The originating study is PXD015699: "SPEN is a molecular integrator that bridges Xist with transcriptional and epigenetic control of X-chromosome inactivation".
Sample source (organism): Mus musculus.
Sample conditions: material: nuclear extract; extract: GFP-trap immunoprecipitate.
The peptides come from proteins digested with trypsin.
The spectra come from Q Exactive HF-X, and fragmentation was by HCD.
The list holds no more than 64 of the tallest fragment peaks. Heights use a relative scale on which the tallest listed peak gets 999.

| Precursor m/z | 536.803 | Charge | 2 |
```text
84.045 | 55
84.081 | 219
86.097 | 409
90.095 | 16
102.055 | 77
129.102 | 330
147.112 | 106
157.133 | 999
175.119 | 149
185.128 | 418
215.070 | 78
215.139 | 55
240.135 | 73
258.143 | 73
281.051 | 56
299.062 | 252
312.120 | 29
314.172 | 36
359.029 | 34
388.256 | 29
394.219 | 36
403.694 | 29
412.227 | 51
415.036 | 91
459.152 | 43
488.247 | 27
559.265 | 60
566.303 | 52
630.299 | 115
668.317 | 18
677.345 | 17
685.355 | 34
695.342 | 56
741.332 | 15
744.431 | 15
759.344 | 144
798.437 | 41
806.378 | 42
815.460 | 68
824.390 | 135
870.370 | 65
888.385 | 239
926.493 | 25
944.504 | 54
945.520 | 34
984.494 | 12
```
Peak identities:
147.112,y1
388.256,y3
744.431,y6
815.460,y7
944.504,y8
258.143,b2
685.355,b6
798.437,b7
926.493,b8
129.102,y1-H2O
240.135,b2-H2O
668.317,b6-NH3
84.045,imm(E-H2O)
84.081,imm(K-NH3)
86.097,imm(L/I)
102.055,imm(E)
Interpretation: KEAEQVLQK
Match confidence: 99%
Mods: none
Molecular formula: C46H81N13O16
Theoretical neutral mass: 1071.5924 Da
Share of listed intensity explained: 32%
Backbone bonds with an ion: 6 of 8
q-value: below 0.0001
Protein: Non-structural maintenance of chromosomes element 1 homolog (Nsmce1, Q9D720)
Location: 144-152
Protein's organism: Mus musculus
Neutral mass: 1071.591 Da
Stretches of unproven order: E4-V6